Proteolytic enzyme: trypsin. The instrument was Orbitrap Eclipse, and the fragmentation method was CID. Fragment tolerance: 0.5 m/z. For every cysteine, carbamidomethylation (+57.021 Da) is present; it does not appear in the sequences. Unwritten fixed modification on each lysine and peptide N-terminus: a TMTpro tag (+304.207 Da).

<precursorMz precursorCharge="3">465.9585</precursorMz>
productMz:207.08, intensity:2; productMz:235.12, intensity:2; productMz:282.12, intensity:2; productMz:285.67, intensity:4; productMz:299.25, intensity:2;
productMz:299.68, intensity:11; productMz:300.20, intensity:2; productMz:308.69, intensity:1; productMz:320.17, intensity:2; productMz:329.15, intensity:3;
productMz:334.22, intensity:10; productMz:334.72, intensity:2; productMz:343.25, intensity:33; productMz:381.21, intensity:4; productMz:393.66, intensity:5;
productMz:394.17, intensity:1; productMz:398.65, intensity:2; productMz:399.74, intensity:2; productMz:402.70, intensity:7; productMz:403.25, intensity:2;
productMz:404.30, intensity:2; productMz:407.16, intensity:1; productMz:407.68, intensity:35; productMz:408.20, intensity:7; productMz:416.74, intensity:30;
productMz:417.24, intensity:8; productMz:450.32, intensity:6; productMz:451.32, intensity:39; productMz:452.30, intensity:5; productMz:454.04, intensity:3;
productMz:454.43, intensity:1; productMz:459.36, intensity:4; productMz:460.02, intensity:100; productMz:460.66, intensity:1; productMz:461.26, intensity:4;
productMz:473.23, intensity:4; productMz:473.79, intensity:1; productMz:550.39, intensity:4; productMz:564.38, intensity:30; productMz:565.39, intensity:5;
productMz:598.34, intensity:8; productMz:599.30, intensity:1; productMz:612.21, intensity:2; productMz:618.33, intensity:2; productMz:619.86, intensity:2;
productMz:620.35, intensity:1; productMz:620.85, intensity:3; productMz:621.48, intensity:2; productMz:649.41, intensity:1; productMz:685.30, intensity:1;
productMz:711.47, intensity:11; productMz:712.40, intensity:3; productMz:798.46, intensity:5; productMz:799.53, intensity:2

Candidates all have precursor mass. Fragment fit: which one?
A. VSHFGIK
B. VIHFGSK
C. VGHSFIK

Option C. b and y ion matches: 6 for A, 3 for B and 13 for C.

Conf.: confident, 99%
Matched peaks: y1 at 451.32 | y2 at 564.38 | y3 at 711.47 | y4 at 798.46 | b1 at 404.30 | b3 at 598.34 | b3++ at 299.68 | b4++ at 343.25 | b5++ at 416.74 | b6++ at 473.23 | b4-H2O++ at 334.22 | b5-H2O++ at 407.68 | precursor-H2O+++ at 460.02 | y1 iso1 at 452.30 | y2 iso1 at 565.39 | b3 iso1 at 599.30 | y3 iso1 at 712.40 | y4 iso1 at 799.53